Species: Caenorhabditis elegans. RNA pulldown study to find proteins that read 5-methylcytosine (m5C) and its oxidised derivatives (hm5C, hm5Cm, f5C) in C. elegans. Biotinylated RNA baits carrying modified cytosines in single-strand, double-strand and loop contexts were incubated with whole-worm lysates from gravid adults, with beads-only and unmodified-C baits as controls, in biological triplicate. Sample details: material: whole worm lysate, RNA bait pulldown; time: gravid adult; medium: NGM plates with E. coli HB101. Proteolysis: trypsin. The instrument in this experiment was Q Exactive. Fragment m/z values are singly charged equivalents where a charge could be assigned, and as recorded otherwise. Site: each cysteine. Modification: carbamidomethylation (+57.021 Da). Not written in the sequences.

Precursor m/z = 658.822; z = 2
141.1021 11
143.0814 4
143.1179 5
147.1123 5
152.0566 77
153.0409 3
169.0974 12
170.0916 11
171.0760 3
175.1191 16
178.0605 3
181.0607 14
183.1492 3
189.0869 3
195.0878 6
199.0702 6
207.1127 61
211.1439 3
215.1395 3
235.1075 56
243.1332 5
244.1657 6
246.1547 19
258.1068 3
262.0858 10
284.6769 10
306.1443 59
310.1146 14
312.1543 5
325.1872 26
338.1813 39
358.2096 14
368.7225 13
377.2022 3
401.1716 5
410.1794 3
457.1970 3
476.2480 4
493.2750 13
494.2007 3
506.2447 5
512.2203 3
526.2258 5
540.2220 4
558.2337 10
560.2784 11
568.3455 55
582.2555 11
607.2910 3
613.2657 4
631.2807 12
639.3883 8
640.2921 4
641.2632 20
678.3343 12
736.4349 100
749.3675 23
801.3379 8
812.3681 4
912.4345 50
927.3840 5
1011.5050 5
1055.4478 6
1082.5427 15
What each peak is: 147.1123 -> y1 | 377.2022 -> y3 | 506.2447 -> y4 | 607.2910 -> y5 | 678.3343 -> y6 | 749.3675 -> y7 | 912.4345 -> y8 | 1011.5050 -> y9 | 1082.5427 -> y10 | 235.1075 -> b2 | 306.1443 -> b3 | 207.1127 -> a2
Possible identities:
* SFAVYAATETEK, 0.99
Modified residues: none
Theoretical neutral mass: 1315.6296 Da
Matched intensity: 32%
Bond coverage: 9 of 11
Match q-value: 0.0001
Source protein: Uncharacterized protein ZK632.12 (ZK632.12, P34657)
Order taken from the database: S1-F2, T10-E11